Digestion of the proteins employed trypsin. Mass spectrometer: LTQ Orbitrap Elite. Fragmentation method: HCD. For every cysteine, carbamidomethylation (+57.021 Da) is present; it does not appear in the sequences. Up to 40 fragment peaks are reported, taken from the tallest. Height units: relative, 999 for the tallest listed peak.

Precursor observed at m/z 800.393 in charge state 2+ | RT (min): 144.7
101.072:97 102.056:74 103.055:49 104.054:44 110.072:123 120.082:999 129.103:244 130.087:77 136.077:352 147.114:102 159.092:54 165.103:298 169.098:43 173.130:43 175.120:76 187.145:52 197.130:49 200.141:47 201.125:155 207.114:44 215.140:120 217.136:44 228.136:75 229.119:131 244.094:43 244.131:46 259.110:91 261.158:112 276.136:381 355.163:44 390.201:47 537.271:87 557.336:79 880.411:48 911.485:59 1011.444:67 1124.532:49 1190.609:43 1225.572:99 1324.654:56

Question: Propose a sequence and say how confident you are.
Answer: FQVTLMDDLFENK (confidence 0.99)

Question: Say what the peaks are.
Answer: 101.072 is Imm-Q; 102.056 is Imm-E; 104.054 is Imm-M; 120.082 is Imm-F; 129.103 is y1-H2O; 130.087 is y1-NH3; 147.114 is y1; 173.130 is VT-CO internal; 187.145 is TL-CO internal; 197.130 is TL-H2O internal; 200.141 is QV-CO internal; 201.125 is VT internal; 215.140 is TL internal; 228.136 is QV internal; 229.119 is DL internal; 244.094 is EN internal; 244.131 is y2-NH3; 259.110 is b2-NH3; 261.158 is y2; 276.136 is b2; 390.201 is y3; 537.271 is y4; 880.411 is y7; 1011.444 is y8; 1124.532 is y9; 1225.572 is y10; 1324.654 is y11

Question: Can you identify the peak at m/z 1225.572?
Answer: m/z 1225.572: y10, the last 10 residues (TLMDDLFENK), charge 1+.

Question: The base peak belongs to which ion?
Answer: What appears at m/z 120.082 is Imm-F, namely the immonium ion of phenylalanine.